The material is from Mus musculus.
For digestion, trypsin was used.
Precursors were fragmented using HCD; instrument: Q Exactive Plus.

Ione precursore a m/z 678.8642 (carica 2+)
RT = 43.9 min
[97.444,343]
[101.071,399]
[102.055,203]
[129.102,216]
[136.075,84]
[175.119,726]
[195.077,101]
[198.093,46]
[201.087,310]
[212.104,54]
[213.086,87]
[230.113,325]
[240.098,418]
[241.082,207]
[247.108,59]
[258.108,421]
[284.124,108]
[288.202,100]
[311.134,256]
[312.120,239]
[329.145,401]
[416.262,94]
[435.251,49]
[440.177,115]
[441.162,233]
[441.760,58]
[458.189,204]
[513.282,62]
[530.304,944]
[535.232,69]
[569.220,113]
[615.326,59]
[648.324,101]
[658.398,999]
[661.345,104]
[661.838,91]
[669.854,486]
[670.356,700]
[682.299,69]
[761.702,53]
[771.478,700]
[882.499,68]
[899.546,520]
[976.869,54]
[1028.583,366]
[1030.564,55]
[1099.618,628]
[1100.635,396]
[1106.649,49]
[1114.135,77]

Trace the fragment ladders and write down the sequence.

The precursor ion (m/z 678.8642, charge 2+) has a neutral mass of 1355.714 Da.

y series, reading in from the C-terminus, initial value water plus a proton (19.018):
y1 175.119: +156.101 = R
y2 288.202: +113.083 = L/I
y3 416.262: +128.060 = Q
y4 530.304: +114.042 = N
y5 658.398: +128.094 = K
y6 771.478: +113.080 = L/I
y7 899.546: +128.068 = Q
y8 1028.583: +129.037 = E
y9 1099.618: +71.035 = A
Step from the last y ion to MH+: 257.10 = a gap, perhaps A + W, or C(+57.02) + P, or E + Q

We read the b series from the N-terminus, starting from a proton (1.007):
b2 258.108: +257.101 = a gap, perhaps A + W, or C(+57.02) + P, or E + Q
b3 329.145: +71.037 = A
b4 458.189: +129.044 = E

These steps get as far as [257.101 Da]AEQLKNQLR, leaving the gaps open. Any L could be I.

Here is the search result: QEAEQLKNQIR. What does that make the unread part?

QE weighs 257.101, for the gap of 257.101.
The whole peptide comes to 1355.716 Da, against 1355.714 measured.

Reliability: 0.99
Interpreted peaks: 101.071 -> a1+, 102.055 -> Imm-E, 175.119 -> y1+, 201.087 -> int EA, 230.113 -> a2+, 240.098 -> b2-H2O+, 241.082 -> b2-NH3+, 258.108 -> b2+, 288.202 -> y2+, 311.134 -> b3-H2O+, 312.120 -> b3-NH3+, 329.145 -> b3+, 416.262 -> y3+, 440.177 -> b4-H2O+, 441.162 -> b4-NH3+, 441.760 -> y7-NH3++, 458.189 -> b4+, 513.282 -> y4-NH3+, 530.304 -> y4+, 569.220 -> b5-NH3+, 658.398 -> y5+, 669.854 -> precursor-H2O++, 670.356 -> precursor-NH3++, 682.299 -> b6-NH3+, 771.478 -> y6+, 899.546 -> y7+, 1028.583 -> y8+, 1099.618 -> y9+